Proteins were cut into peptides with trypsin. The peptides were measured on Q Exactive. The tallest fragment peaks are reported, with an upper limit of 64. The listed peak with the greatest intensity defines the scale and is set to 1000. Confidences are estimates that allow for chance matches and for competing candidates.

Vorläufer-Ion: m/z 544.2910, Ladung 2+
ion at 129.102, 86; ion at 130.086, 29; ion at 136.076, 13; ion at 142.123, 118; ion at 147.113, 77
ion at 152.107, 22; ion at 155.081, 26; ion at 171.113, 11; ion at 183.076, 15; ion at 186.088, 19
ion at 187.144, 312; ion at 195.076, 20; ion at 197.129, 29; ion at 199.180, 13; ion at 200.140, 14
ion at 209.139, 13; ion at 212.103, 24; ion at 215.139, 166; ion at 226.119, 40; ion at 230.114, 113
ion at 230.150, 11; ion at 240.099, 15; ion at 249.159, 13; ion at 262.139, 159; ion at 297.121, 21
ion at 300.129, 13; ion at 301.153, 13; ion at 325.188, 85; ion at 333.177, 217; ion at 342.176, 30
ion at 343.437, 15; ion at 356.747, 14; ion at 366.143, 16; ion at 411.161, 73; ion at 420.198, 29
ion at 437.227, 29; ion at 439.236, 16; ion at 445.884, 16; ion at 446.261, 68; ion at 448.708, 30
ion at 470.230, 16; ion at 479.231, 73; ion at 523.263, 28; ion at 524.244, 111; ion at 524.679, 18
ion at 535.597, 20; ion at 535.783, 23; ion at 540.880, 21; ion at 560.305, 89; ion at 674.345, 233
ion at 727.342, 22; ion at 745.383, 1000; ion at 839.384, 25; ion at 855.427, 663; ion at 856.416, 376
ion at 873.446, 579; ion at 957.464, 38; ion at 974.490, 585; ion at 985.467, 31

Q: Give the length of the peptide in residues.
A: 10 amino acid residues.

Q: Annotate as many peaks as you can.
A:
- 129.102: y1-18
- 130.086: y1-17
- 147.113: y1
- 186.088: internal AN
- 187.144: a2
- 197.129: b2-18
- 212.103: internal TQ-18
- 215.139: b2
- 230.114: internal TQ
- 262.139: y2
- 300.129: internal ANN
- 301.153: internal TQA
- 325.188: b3-18
- 333.177: y3
- 342.176: internal NNI
- 437.227: y8^2
- 446.261: y4
- 479.231: y9-17^2
- 560.305: y5
- 674.345: y6
- 745.383: y7
- 855.427: y8-18
- 856.416: y8-17
- 873.446: y8
- 957.464: y9-17
- 974.490: y9

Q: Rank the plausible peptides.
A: ITQANNIADK
Confidence in the match: 0.99

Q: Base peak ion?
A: That's y7 at m/z 745.383, in other words the last 7 residues (ANNIADK), charge 1+.

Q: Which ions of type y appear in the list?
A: y1, y2, y3, y4, y5, y6, y7, y8 and y9.